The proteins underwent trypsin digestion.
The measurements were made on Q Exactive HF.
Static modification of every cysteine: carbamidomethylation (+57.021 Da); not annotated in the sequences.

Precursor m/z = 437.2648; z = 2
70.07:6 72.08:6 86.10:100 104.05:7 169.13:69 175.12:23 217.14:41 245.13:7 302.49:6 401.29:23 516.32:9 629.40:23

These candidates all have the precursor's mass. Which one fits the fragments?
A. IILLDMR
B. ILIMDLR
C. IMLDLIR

Option C, IMLDLIR. b and y ions with a match: 1 for A, 1 for B and 5 for C.

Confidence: very strong
Annotation:
* 86.10 = immonium L/I
* 217.14 = a2
* 629.40 = y5
* 401.29 = y3
* 175.12 = y1
* 516.32 = y4
* 104.05 = immonium M
* 245.13 = b2